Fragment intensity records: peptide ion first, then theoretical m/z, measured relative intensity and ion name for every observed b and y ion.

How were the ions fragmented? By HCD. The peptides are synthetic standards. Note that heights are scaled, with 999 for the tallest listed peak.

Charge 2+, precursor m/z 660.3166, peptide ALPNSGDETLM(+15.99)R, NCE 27
185.128 <20> <b2>, 568.256 <999> <y10 2+>, 624.798 <20> <y11 2+>
665.329 <20> <y5>, 837.377 <30> <y7>, 924.409 <70> <y8>
1038.452 <40> <y9>, 1135.505 <70> <y10>

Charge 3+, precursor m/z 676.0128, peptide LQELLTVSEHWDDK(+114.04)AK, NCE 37
147.113 <619> <y1>, 218.150 <240> <y2>, 242.150 <999> <b2>
371.193 <559> <b3>, 460.288 <420> <y3>, 484.277 <90> <b4>
507.244 <300> <y7 2+>, 575.315 <410> <y4>, 615.281 <300> <y9 2+>
664.815 <210> <y10 2+>, 690.342 <480> <y5>, 715.339 <310> <y11 2+>
771.881 <130> <y12 2+>, 828.423 <120> <y13 2+>, 876.421 <989> <y6>
1013.480 <480> <y7>, 1142.522 <180> <y8>, 1229.555 <569> <y9>
1328.623 <120> <y10>, 1429.671 <200> <y11>

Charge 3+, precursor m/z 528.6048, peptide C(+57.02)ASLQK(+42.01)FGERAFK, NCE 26
147.113 <30> <y1>, 232.075 <120> <b2>, 294.181 <10> <y2>
319.107 <50> <b3>, 354.195 <10> <y6 2+>, 365.681 <20> <b6 2+>
427.730 <30> <y7 2+>, 512.782 <100> <y8 2+>, 521.319 <10> <y4>
560.250 <10> <b5>, 576.812 <200> <y9 2+>, 610.298 <10> <b10 2+>
633.354 <160> <y10 2+>, 645.817 <20> <b11 2+>, 676.870 <999> <y11 2+>
707.383 <60> <y6>, 712.388 <220> <y12 2+>, 730.355 <10> <b6>
854.452 <60> <y7>, 1024.557 <30> <y8>

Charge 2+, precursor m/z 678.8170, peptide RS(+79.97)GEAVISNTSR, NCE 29
175.119 <549> <y1>, 262.151 <120> <y2>, 324.107 <999> <b2>
363.199 <100> <y3>, 477.242 <130> <y4>, 510.171 <509> <b4>
564.274 <659> <y5>, 581.208 <260> <b5>, 677.358 <639> <y6>
680.276 <440> <b6>, 776.426 <320> <y7>, 793.360 <470> <b7>
847.463 <699> <y8>, 880.392 <70> <b8>, 976.506 <140> <y9>
994.435 <80> <b9>, 1033.527 <999> <y10>, 1095.483 <60> <b10>
1182.515 <160> <b11>, 1200.526 <150> <y11>

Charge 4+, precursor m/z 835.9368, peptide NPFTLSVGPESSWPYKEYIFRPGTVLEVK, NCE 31
147.113 <356> <y1>, 212.103 <218> <b2>, 246.181 <505> <y2>
359.171 <356> <b3>, 375.224 <46> <y3>, 460.219 <218> <b4>
573.303 <103> <b5>, 647.028 <161> <y16 3+>, 660.335 <80> <b6>
711.411 <80> <y12 2+>, 767.076 <57> <y19 3+>, 775.932 <115> <y13 2+>
816.425 <80> <b8>, 839.980 <46> <y14 2+>, 842.441 <344> <y21 3+>
861.448 <643> <y22 3+>, 894.471 <184> <y23 3+>, 921.512 <149> <y15 2+>
923.481 <299> <y24 3+>, 961.176 <80> <y25 3+>, 970.038 <999> <y16 2+>
1063.078 <149> <y17 2+>, 1065.545 <69> <b28 3+>, 1098.536 <103> <b19 2+>
1106.594 <161> <y18 2+>, 1150.110 <138> <y19 2+>, 1263.157 <207> <y21 2+>
1291.668 <264> <y22 2+>, 1939.069 <57> <y16>

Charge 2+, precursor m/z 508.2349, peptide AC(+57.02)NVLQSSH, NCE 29
156.077 <220> <y1>, 232.075 <709> <b2>, 243.109 <150> <y2>
330.141 <380> <y3>, 346.118 <320> <b3>, 445.186 <200> <b4>
458.199 <290> <y4>, 472.716 <140> <y8 2+>, 558.270 <40> <b5>
571.283 <929> <y5>, 670.352 <310> <y6>, 784.395 <999> <y7>
944.425 <10> <y8>

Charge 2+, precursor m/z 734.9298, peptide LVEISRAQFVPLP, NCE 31
116.071 <400> <y1>, 213.160 <130> <b2>, 229.155 <60> <y2>
326.207 <320> <y3>, 342.202 <60> <b3>, 425.276 <50> <y4>
449.261 <80> <b8 2+>, 522.795 <160> <b9 2+>, 572.330 <30> <b10 2+>
620.856 <40> <b11 2+>, 698.420 <30> <b6>, 769.457 <20> <b7>
897.515 <140> <b8>, 1014.573 <40> <y9>, 1044.584 <330> <b9>
1127.657 <30> <y10>, 1143.652 <999> <b10>, 1240.705 <10> <b11>
1256.700 <50> <y11>, 1353.789 <200> <b12>

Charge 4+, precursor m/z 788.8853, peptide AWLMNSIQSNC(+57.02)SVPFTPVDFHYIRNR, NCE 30
175.119 <40> <y1>, 258.124 <170> <b2>, 371.208 <90> <b3>
473.249 <30> <y11 3+>, 502.248 <10> <b4>, 503.272 <80> <y7 2+>
554.623 <60> <y13 3+>, 616.291 <20> <b5>, 658.847 <120> <y10 2+>
703.323 <20> <b6>, 709.370 <80> <y11 2+>, 782.905 <40> <y12 2+>
816.407 <30> <b7>, 817.406 <20> <y20 3+>, 831.431 <999> <y13 2+>
880.965 <50> <y14 2+>, 924.481 <90> <y15 2+>, 944.466 <30> <b8>
1004.497 <40> <y16 2+>, 1005.538 <70> <y7>, 1061.518 <30> <y17 2+>
1105.034 <20> <y18 2+>, 1225.605 <50> <y20 2+>

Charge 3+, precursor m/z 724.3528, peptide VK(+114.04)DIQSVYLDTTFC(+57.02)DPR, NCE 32
175.119 <50> <y1>, 272.172 <999> <y2>, 342.214 <20> <b2>
349.695 <10> <b5 2+>, 387.199 <20> <y3>, 457.241 <30> <b3>
524.277 <10> <b8 2+>, 547.229 <70> <y4>, 570.325 <30> <b4>
694.298 <140> <y5>, 698.383 <70> <b5>, 785.415 <140> <b6>
795.345 <110> <y6>, 884.484 <170> <b7>, 896.393 <130> <y7>
1011.420 <230> <y8>, 1047.547 <90> <b8>, 1124.504 <100> <y9>
1287.567 <60> <y10>

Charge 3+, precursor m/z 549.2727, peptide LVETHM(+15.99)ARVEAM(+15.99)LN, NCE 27
133.061 <340> <y1>, 213.160 <50> <b2>, 246.145 <90> <y2>
591.800 <50> <b10 2+>, 627.319 <390> <b11 2+>, 692.328 <20> <y6>
700.837 <999> <b12 2+>, 717.329 <20> <y12 2+>, 757.379 <220> <b13 2+>